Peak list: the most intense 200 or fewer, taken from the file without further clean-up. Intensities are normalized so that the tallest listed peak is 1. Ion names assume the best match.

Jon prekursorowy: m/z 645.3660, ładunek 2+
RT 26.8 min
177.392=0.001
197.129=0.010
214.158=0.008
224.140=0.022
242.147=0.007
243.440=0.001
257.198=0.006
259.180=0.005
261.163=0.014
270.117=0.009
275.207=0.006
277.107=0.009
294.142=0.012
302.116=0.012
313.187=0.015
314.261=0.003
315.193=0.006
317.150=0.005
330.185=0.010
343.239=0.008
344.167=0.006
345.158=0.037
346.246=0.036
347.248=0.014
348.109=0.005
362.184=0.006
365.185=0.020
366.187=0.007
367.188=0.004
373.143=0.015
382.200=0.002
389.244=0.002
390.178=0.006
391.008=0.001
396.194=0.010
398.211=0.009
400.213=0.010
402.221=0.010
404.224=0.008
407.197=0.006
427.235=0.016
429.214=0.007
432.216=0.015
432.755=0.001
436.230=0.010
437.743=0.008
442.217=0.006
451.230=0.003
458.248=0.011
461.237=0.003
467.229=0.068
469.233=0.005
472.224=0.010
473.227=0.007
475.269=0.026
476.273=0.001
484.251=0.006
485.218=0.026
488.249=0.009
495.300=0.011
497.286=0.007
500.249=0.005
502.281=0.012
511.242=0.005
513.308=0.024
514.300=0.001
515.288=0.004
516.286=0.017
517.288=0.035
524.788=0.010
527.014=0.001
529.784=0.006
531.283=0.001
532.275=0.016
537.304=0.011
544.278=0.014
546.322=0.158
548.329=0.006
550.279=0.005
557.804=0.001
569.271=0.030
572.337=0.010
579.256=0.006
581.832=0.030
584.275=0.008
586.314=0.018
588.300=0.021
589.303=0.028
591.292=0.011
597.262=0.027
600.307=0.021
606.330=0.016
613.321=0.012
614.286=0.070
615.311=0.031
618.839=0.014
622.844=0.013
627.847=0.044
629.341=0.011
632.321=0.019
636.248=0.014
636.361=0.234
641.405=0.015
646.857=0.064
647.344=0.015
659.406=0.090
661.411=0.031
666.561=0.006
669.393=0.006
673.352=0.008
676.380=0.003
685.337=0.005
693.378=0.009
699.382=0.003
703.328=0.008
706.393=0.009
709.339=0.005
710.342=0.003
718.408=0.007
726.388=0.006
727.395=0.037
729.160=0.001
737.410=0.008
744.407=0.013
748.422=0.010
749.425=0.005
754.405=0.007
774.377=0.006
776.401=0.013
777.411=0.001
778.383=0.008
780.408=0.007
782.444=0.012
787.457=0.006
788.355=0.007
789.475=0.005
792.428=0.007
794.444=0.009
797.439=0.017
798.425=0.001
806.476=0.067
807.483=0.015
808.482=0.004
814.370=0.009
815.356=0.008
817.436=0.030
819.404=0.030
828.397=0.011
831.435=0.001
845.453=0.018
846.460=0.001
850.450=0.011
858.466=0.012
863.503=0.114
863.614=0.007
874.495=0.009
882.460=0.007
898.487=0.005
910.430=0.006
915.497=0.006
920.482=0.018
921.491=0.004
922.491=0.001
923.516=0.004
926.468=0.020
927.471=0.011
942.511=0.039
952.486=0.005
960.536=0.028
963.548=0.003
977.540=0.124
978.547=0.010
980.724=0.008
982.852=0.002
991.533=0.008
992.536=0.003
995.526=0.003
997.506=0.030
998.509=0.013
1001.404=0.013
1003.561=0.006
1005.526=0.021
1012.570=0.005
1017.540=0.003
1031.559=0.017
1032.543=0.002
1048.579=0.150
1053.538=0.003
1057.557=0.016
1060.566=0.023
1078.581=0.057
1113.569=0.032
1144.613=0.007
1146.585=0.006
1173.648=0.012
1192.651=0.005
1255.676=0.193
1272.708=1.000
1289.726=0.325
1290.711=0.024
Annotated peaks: y2 +KK (275.207); y3 +A (346.246); y5 +AE (546.322); y6 +L (659.406); y7 +F (806.476); y8 +G (863.503); y9 +N (977.540); y10 +A (1048.579); y10^2 (524.788); b2 +QL (242.147); b3 +A (313.187); b4 +N (427.235); b5 +G (484.251); b7 +FL (744.407); y2-H2O (257.198); y6-H2O (641.405); y10-NH3 (1031.559); y10-NH3^2 (516.286); y11-H2O^2 (572.337); b2-H2O (224.140); b5-NH3 (467.229); b6-H2O (613.321); b6-NH3 (614.286); b7-H2O (726.388); b8-H2O (797.439); b8-NH3 (798.425); b9-H2O (926.468); b10-H2O (997.506); a2 (214.158); prec-H2O^2 (636.361); prec (1289.726); int ANGF (390.178); int FLAE (461.237); y3 isotope (347.248); y7 isotope (807.483); y7 2nd isotope (808.482); b9-H2O isotope (927.471); y9 isotope (978.547); b10-H2O isotope (998.509)
Leading candidate: QLANGFLAEAKK
Certainty: 99%
Error: +2.7 ppm
Share of listed intensity explained: 37%
Backbone bonds with an ion: 8 of 11
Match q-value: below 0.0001
Protein: Protein translocase subunit SecA (secA, A0A1M5JL05)
Observed mass: 1288.717 Da
Stretches of unproven order: Q1-L2, A8-E9

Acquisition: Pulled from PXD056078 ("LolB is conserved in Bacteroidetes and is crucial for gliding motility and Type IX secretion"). Organism of origin: Flavobacterium johnsoniae. Proteins were digested with trypsin. Instrument for these spectra: timsTOF Pro.